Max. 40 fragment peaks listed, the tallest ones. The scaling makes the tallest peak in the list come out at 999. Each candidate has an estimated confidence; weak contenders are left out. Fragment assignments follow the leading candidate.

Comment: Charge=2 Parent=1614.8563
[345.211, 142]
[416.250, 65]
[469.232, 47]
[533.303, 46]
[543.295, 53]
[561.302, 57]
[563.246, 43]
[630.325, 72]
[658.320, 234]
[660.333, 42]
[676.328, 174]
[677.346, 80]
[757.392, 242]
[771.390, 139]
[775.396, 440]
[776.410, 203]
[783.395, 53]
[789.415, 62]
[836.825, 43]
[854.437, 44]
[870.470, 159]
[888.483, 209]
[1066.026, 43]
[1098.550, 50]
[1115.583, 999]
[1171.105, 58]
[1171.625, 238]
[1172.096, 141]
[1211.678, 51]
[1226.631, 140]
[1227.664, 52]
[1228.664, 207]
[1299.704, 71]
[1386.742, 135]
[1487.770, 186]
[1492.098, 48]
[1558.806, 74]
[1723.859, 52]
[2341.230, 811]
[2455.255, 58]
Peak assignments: 1115.583 y11+, 2341.230 y25+, 775.396 b8+, 757.392 b8-H2O+, 658.320 b7-H2O+, 888.483 b9+, 1228.664 y12+, 1487.770 y15+, 676.328 b7+, 870.470 b9-H2O+, 345.211 y3+, 1386.742 y14+, 1558.806 y16+, 1299.704 y13+, 416.250 y4+, 1171.105 y25++, 1227.664 y26++, 1098.550 y11-NH3+, 563.246 b6+, 660.333 y6-NH3+
Hits:
- DVGFGSLVIPGGSVASNLATSALPAGNVFNAPTK (0.90)
PTMs: none; Formula: C144H230N38O46; Matched intensity: 72%; Bond coverage: 12 of 33; Protein match: SR-related and CTD-associated factor 8 (SCAF8, Q9UPN6); Protein's organism: Homo sapiens

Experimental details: The sample was sourced from Homo sapiens. Conditions of this sample: strain: LoVo. Peptides were produced with trypsin as the protease. Fragmentation type: HCD.